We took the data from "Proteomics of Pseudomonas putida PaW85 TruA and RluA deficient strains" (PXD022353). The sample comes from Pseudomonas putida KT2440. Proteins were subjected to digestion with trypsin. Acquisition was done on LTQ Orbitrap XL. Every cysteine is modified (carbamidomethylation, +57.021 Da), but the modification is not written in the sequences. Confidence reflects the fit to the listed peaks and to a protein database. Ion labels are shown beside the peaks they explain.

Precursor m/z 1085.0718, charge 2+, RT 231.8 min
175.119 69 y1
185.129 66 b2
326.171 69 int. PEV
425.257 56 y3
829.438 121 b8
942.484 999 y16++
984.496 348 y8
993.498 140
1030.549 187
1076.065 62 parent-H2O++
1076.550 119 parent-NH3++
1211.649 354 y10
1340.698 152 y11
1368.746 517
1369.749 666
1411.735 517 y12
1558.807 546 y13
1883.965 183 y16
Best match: ALTPEVFAEKVEAEMVHLR
Conf.: confident, 99%
Runners-up: n/a
Precursor mass error: -0.4 ppm | Backbone bonds with an ion: 9 of 18 | Source protein: Sulphite reductase hemoprotein, beta subunit (cysI, Q88KB9) | Protein positions: 257-275 | Measured neutral mass: 2168.129 Da | Residues whose order the peaks leave open: A1-L2, P4-V6, K10-V11, E12-V16, H17-L18